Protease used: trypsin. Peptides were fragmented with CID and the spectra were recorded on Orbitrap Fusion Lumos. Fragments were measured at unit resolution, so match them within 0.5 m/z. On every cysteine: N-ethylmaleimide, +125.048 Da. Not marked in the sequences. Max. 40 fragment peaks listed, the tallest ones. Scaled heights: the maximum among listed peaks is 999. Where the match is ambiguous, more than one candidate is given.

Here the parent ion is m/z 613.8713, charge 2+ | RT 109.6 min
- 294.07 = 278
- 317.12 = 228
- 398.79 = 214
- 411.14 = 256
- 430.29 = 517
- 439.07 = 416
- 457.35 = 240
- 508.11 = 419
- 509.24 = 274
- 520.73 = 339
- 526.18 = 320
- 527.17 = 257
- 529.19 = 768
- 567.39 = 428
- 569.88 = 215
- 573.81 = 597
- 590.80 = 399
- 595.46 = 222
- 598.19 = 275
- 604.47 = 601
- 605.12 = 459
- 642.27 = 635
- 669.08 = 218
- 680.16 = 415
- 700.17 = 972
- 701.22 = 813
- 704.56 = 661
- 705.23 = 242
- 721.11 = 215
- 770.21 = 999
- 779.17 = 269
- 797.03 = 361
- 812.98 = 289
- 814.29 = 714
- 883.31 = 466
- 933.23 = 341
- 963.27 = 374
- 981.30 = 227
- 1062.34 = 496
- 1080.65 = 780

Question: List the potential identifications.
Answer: EDVIQIVLAVK (almost certain, 99%)

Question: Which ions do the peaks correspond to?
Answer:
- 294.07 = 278 unknown
- 317.12 = 228 y3
- 398.79 = 214 unknown
- 411.14 = 256 unknown
- 430.29 = 517 y4
- 439.07 = 416 b4-H2O
- 457.35 = 240 b4
- 508.11 = 419 unknown
- 509.24 = 274 unknown
- 520.73 = 339 unknown
- 526.18 = 320 unknown
- 527.17 = 257 unknown
- 529.19 = 768 y5
- 567.39 = 428 unknown
- 569.88 = 215 unknown
- 573.81 = 597 unknown
- 590.80 = 399 unknown
- 595.46 = 222 unknown
- 598.19 = 275 unknown
- 604.47 = 601 p-H2O++
- 605.12 = 459 unknown
- 642.27 = 635 y6
- 669.08 = 218 unknown
- 680.16 = 415 b6-H2O
- 700.17 = 972 unknown
- 701.22 = 813 unknown
- 704.56 = 661 unknown
- 705.23 = 242 unknown
- 721.11 = 215 unknown
- 770.21 = 999 y7
- 779.17 = 269 b7-H2O
- 797.03 = 361 unknown
- 812.98 = 289 unknown
- 814.29 = 714 unknown
- 883.31 = 466 y8
- 933.23 = 341 unknown
- 963.27 = 374 unknown
- 981.30 = 227 b9
- 1062.34 = 496 unknown
- 1080.65 = 780 b10

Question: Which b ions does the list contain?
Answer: b4, b9 and b10.

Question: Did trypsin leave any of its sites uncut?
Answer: Zero missed sites.

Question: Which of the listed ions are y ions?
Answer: y3, y4, y5, y6, y7 and y8.